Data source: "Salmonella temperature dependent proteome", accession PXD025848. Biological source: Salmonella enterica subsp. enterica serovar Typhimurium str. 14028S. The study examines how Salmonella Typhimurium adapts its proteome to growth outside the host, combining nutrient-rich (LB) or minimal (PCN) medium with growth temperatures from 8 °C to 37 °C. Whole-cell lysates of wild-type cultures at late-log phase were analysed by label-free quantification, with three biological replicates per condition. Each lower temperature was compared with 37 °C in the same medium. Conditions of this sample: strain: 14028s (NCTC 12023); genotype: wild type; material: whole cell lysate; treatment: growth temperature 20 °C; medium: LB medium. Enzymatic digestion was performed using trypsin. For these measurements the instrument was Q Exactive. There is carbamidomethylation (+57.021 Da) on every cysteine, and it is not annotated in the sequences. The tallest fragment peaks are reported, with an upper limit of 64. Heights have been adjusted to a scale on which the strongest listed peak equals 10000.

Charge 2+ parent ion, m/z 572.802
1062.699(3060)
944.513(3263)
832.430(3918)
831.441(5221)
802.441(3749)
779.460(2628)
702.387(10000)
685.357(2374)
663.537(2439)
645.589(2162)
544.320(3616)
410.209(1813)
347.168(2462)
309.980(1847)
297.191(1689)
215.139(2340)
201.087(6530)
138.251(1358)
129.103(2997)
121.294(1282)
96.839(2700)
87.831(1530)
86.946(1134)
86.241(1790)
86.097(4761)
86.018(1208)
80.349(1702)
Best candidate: AELESAALNAR 90%
Modified residues: none
Formula: C47H81N15O18
Calculated monoisotopic mass: 1143.5884 Da
Bonds covered: 4 of 10
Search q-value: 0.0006
Precursor neutral mass: 1143.589 Da
Annotation:
702.387 → y7
201.087 → b2
831.441 → y8
86.097 → Imm-L/I
544.320 → y5
944.513 → y9
685.357 → y7-NH3